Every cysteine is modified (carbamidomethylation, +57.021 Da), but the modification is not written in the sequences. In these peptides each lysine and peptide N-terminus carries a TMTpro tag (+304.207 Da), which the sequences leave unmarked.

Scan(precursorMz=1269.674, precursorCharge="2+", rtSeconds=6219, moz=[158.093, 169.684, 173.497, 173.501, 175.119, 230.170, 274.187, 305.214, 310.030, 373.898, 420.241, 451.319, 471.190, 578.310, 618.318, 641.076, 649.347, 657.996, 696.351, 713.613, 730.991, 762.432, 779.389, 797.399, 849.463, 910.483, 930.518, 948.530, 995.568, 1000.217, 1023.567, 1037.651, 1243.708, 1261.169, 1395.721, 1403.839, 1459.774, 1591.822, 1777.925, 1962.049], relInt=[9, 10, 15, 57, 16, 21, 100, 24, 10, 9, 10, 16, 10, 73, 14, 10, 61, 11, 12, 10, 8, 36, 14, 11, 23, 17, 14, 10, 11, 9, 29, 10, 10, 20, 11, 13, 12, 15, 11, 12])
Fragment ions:
y1 175.119
y2 274.187
y5 618.318
y11 1243.708
y13 1459.774
b3 578.310
b4 649.347
b5 762.432
b6 849.463
b7 948.530
y1-NH3 158.093
b7-H2O 930.518
prec-NH3++ 1261.169
whole tag 305.214
Leading candidate: TGDAISVMSEVAQTLLTQDVR
How sure: confident
Runners-up: none close
PTMs: only the fixed ones | Chemical formula: C101[13C]7H185N27[15N]2O38S | Bond coverage: 10 of 20 | Observed mass: 2537.333 Da | Order taken from the database: T1-D3, S9-E10, V11-L16, T17-D19

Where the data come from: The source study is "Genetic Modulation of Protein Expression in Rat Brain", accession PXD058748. The sample was taken from Rattus norvegicus. Experimental condition: material: whole brain. Proteolysis was carried out with trypsin. Acquisition: HCD on Orbitrap Fusion.